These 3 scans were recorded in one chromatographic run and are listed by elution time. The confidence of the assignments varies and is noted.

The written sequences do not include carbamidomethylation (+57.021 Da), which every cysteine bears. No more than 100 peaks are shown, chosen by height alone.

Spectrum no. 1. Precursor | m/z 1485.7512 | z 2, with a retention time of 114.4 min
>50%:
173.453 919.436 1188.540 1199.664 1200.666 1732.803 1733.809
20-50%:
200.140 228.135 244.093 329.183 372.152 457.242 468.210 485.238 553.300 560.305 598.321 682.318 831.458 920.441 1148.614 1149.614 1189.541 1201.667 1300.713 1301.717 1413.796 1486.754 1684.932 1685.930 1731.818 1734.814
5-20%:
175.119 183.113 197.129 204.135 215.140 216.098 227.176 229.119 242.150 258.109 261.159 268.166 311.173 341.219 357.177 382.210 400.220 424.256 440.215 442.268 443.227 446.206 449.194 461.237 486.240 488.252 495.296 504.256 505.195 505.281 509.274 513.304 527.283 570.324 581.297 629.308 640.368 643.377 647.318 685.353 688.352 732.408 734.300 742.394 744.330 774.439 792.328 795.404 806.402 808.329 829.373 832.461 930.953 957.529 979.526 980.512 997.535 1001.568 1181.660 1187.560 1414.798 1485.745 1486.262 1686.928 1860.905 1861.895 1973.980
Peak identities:
- 175.12: y1
- 919.44: y7
- 1188.54: y10
- 1732.80: y15
- 1860.91: y16
- 930.95: y16^2
- 1973.98: y17
- 258.11: b3
- 372.15: b4
- 485.24: b5
- 598.32: b6
- 685.35: b7
- 997.54: b10
- 461.24: y4-NH3
- 468.21: b5-NH3
- 581.30: b6-NH3
- 795.40: b8-H2O
- 979.53: b10-H2O
- 980.51: b10-NH3
- 457.24: a5
- 570.32: a6
- 311.17: int. LSQ-H2O
- 329.18: int. LSQ
- 341.22: int. NIL
- 357.18: int. ENI
- 400.22: int. SQIA
- 442.27: int. ILSQ
- 446.21: int. PGQY
- 488.25: int. QYVP
- 486.24: b5 isotope
- 920.44: y7 isotope
- 1189.54: y10 isotope
- 1733.81: y15 isotope
- 1734.81: y15 2nd isotope
- 1861.90: y16 isotope
Best match: GAENILSQIAIKPGQYVPGN[+0.9840]MYFTTTR
Confidence in the match: firm
Monoisotopic mass: 2969.4957 Da
Bonds covered: 11 of 26
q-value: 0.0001

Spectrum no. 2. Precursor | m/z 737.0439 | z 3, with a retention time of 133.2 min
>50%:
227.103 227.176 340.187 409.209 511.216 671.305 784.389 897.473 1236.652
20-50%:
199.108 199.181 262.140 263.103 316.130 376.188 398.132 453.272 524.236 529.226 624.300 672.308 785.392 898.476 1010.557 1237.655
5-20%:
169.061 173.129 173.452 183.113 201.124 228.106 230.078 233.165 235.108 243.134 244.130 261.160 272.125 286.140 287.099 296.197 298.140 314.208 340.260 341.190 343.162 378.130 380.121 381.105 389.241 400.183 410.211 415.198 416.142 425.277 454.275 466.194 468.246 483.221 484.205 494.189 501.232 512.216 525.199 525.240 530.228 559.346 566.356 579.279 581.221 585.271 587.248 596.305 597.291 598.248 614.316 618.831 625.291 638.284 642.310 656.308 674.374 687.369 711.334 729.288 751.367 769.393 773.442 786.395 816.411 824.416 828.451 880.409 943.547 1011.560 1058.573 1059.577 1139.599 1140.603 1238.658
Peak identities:
- 262.14: y2
- 409.21: y3
- 524.24: y4
- 671.31: y5
- 784.39: y6
- 897.47: y7
- 1010.56: y8
- 1139.60: y9
- 1236.65: y10
- 618.83: y10^2
- 416.14: b4
- 529.23: b5
- 642.31: b6
- 244.13: y2-H2O
- 169.06: b2-H2O
- 398.13: b4-H2O
- 511.22: b5-H2O
- 624.30: b6-H2O
- 824.42: b8-H2O
- 501.23: a5
- 614.32: a6
- 173.13: int. LS-CO
- 183.11: int. LS-H2O
- 199.11: int. PE-CO
- 199.18: int. LI-CO
- 201.12: int. LS
- 227.10: int. PE
- 227.18: int. LI
- 230.08: int. NN[+0.9840]
- 233.17: int. LF-CO
- 235.11: int. FD-CO
- 243.13: int. EL
- 261.16: int. LF
- 263.10: int. FD
- 287.10: int. GNN[+0.9840]
- 296.20: int. ILS-H2O
- 314.21: int. ILS
- 340.19: int. PEL
- 340.26: int. LIL
- 343.16: int. NN[+0.9840]L
- 376.19: int. LFD
- 378.13: int. DFD
- 400.18: int. GNN[+0.9840]L
- 453.27: int. PELI
- 525.20: int. FDFD
- 566.36: int. PELIL
- 228.11: int. PE isotope
- 341.19: int. PEL isotope
- 410.21: y3 isotope
- 454.28: int. PELI isotope
- 512.22: b5-H2O isotope
- 525.24: y4 isotope
- 530.23: b5 isotope
- 672.31: y5 isotope
- 785.39: y6 isotope
- 786.40: y6 2nd isotope
- 898.48: y7 isotope
- 1011.56: y8 isotope
- 1140.60: y9 isotope
- 1237.66: y10 isotope
- 1238.66: y10 2nd isotope
Best match: EGNN[+0.9840]LILSMPELILFDFDK
Confidence in the match: tentative
Competing matches: EGN[+0.9840]NLILSMPELILFDFDK - tentative
The peaks do not settle the modification site.

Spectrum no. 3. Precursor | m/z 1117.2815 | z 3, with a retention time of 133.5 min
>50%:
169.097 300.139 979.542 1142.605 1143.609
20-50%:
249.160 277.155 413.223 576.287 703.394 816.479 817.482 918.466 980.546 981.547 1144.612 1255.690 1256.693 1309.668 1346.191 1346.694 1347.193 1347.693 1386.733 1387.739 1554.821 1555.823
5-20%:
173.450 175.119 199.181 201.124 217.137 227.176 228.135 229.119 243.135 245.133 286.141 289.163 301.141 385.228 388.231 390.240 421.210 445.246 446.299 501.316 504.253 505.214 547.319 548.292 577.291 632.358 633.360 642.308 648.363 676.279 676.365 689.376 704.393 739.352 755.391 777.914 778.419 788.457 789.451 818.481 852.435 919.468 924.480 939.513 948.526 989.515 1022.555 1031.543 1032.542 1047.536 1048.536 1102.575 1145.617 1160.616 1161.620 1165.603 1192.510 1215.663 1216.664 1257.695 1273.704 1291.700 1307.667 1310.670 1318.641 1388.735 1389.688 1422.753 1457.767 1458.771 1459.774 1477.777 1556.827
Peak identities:
- 175.12: y1
- 277.16: b2
- 918.47: b7
- 1031.54: b8
- 1215.66: b10
- 979.54: b17^2
- 249.16: a2
- 919.47: b7 isotope
- 1032.54: b8 isotope
- 1216.66: b10 isotope
Best match: YLERVQEILACPISVVSVGPDRSQNIHIR via the M+1 peak
Confidence in the match: tentative
Competing matches: YLERVQEILACPISVVSVGPDRSQN[+0.9840]IHIR - speculative; YLERVQEILACPISVVSVGPDRSQ[+0.9840]NIHIR - speculative
Deamidation and a 13C precursor both add about 1 Da.

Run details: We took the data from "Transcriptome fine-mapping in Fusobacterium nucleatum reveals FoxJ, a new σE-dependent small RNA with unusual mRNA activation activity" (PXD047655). Species: Fusobacterium nucleatum subsp. nucleatum ATCC 23726. Recorded for this sample: strain: ATCC 23726; material: cells; genome: NZ_CP028109.1. The protease here was trypsin. Instrument: Orbitrap Fusion; fragmentation: HCD.